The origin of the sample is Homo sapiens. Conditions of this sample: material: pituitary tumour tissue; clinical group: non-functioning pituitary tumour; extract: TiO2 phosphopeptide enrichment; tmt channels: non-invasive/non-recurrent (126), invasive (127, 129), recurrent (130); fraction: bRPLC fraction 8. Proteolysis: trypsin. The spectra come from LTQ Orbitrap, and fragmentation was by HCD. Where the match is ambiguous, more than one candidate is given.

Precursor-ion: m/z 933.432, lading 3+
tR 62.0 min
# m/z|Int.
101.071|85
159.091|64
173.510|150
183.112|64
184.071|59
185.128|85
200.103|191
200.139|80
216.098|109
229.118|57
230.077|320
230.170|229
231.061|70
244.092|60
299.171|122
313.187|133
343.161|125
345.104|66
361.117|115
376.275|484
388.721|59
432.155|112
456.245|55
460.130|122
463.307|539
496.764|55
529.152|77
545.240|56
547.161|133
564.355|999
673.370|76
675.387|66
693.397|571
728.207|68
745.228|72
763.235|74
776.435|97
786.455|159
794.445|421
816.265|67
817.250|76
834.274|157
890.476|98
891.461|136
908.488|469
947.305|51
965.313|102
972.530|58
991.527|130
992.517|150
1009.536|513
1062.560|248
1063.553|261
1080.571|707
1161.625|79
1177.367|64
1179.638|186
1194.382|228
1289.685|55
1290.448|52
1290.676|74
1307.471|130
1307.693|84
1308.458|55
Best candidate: NDDDSSEAMNDILAQVATNTETSK[TMT6plex]
Probability: 99%
Other contenders: n/a
Chemical formula: C109[13C]4H185N30[15N]O49S | Calculated monoisotopic mass: 2797.2763 Da | Share of listed intensity explained: 91% | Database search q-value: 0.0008 | From protein: AP-1 complex subunit gamma-1 (AP1G1, O43747) | Residues: 259-282 | Species: Homo sapiens | Neutral mass: 2797.274 Da | Order taken from the database: N1-D2, S6-E7, N10-D11, L13-A14
Annotated peaks: immonium Q (101.071), int(LA) (185.128), int(AQ) (200.103), int(TN) (216.098), int(DI) (229.118), b2+ (230.077), tag ion (230.170), int(DD) (231.061), int(AQV) (299.171), int(LAQ) (313.187), int(NDI) (343.161), b3+ (345.104), int(MND) (361.117), y1+ (376.275), y5-H2O++ (388.721), int(AMND) (432.155), int(NDIL) (456.245), b4+ (460.130), y2+ (463.307), b5-H2O+ (529.152), b5+ (547.161), y3+ (564.355), y4-H2O+ (675.387), y4+ (693.397), b7-H2O+ (745.228), b7+ (763.235), y5-H2O+ (776.435), y5+ (794.445), b8-H2O+ (816.265), b8-NH3+ (817.250), b8+ (834.274), y6-H2O+ (890.476), y6-NH3+ (891.461), y6+ (908.488), b9-H2O+ (947.305), b9+ (965.313), y7-H2O+ (991.527), y7-NH3+ (992.517), y7+ (1009.536), y8-H2O+ (1062.560), y8-NH3+ (1063.553), y8+ (1080.571), y9-H2O+ (1161.625), b11-NH3+ (1177.367), y9+ (1179.638), b11+ (1194.382), y10-H2O+ (1289.685), b12-NH3+ (1290.448), y10-NH3+ (1290.676), b12+ (1307.471), y10+ (1307.693)